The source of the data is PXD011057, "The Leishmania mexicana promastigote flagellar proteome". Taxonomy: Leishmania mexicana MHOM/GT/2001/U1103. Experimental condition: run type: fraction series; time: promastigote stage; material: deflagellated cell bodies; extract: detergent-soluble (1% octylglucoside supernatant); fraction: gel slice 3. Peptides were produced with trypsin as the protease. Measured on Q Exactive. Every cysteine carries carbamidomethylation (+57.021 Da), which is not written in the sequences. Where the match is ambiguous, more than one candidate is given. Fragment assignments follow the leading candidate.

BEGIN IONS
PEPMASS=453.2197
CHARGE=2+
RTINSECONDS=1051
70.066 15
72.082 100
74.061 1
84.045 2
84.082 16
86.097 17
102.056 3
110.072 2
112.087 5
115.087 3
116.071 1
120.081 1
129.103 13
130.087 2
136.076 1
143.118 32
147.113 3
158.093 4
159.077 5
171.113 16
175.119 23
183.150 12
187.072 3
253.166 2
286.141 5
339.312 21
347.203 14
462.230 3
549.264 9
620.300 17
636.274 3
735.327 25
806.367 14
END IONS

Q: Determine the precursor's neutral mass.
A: With 1.00728 as the proton mass, (m/z − 1.00728) × 2 = 904.425 Da.

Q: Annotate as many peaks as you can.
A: 72.082 immonium V | 74.061 immonium T | 112.087 immonium R-NH3 | 143.118 a2 | 158.093 y1-NH3 | 159.077 internal-AS | 171.113 b2 | 175.119 y1 | 187.072 internal-AD | 286.141 b3 | 347.203 y3 | 462.230 y4 | 549.264 y5 | 620.300 y6 | 735.327 y7 | 806.367 y8

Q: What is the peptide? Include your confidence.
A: VADASDATR - 99%

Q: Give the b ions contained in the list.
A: b2 and b3.

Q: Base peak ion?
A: m/z 72.082 represents immonium V, namely the immonium ion of valine.

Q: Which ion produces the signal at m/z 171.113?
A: Identity of m/z 171.113: b2 - the first 2 residues (VA), charge 1+.

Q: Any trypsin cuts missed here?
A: No, none.